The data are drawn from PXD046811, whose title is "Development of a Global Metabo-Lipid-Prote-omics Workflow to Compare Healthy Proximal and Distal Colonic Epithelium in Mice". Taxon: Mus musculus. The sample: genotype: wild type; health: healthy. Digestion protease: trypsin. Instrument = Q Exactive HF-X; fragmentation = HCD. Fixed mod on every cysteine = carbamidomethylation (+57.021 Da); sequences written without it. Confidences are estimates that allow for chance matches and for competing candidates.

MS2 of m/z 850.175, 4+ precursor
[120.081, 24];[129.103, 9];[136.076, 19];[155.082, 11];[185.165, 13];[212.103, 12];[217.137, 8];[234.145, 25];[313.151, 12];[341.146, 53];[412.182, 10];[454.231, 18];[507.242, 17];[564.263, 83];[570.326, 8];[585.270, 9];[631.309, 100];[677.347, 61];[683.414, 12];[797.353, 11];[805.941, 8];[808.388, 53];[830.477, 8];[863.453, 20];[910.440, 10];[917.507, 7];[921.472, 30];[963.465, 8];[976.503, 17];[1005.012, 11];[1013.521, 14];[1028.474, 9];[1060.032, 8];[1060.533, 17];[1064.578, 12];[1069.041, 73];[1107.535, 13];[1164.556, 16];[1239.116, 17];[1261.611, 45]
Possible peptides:
  LVDKNIFSFYLNRDPEGQPGGELMLGGTDSK (0.99)
PTMs: none
Intensity explained: 93%
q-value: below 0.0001
Measured neutral mass: 3396.671 Da
Order taken from the database: L1-N5, Y10-R13, P15-E16, G21-E22, G27-D29, S30-K31
Interpreted peaks:
[120.081, 24] = F immonium;[129.103, 9] = y1-H2O;[136.076, 19] = Y immonium;[155.082, 11] = int(PG);[185.165, 13] = a2;[212.103, 12] = int(PGG);[217.137, 8] = ?;[234.145, 25] = y2;[313.151, 12] = ?;[341.146, 53] = int(PGGE);[412.182, 10] = int(PEGQ);[454.231, 18] = int(PGGEL);[507.242, 17] = y5;[564.263, 83] = y6;[570.326, 8] = b5;[585.270, 9] = int(PGGELM);[631.309, 100] = y13++;[677.347, 61] = y7;[683.414, 12] = b6;[797.353, 11] = ?;[805.941, 8] = b13++;[808.388, 53] = y8;[830.477, 8] = b7;[863.453, 20] = b14++;[910.440, 10] = ?;[917.507, 7] = b8;[921.472, 30] = y9;[963.465, 8] = y19-H2O++;[976.503, 17] = b16++;[1005.012, 11] = b17++;[1013.521, 14] = ?;[1028.474, 9] = ?;[1060.032, 8] = b18-H2O++;[1060.533, 17] = b18-NH3++;[1064.578, 12] = b9;[1069.041, 73] = b18++;[1107.535, 13] = y11;[1164.556, 16] = y12;[1239.116, 17] = b22++;[1261.611, 45] = y13